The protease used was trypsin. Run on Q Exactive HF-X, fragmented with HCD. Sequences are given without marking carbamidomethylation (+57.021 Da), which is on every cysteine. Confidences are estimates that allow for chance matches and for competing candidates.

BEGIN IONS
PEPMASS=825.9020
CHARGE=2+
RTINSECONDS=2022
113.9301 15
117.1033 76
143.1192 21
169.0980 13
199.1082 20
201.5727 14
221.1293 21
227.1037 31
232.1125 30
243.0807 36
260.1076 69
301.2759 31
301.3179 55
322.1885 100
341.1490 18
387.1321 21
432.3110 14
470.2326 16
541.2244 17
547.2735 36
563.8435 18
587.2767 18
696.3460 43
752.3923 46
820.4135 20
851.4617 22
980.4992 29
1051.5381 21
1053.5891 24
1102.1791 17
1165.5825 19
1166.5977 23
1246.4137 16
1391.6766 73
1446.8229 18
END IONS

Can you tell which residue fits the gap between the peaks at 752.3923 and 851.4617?
Taking the difference yields 99.0694, in agreement with valine (V), residue mass 99.0684.

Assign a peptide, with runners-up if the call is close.
VCPENAEVTLTDFR
Confidence: 0.99
Also possible: none

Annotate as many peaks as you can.
y2 +FR at 322.1885; y6 at 752.3923; y7 +V at 851.4617; y8 +E at 980.4992; y9 +A at 1051.5381; y10 +N at 1165.5825; y12 +PE at 1391.6766; y12(2+) at 696.3460; b2 +VC at 260.1076; a2 at 232.1125; internal-PE-CO at 199.1082; internal-PE at 227.1037; internal-CPE at 387.1321; internal-PENAE at 541.2244

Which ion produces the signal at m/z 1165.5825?
The annotation at m/z 1165.5825 is y10, which stands for the last 10 residues (NAEVTLTDFR), charge 1+.

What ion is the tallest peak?
That's y2 at m/z 322.1885, in other words the last 2 residues (FR), charge 1+.

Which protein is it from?
Cartilage oligomeric matrix protein (COMP, P49747), residues 519 to 532 (shared; other genes: 1).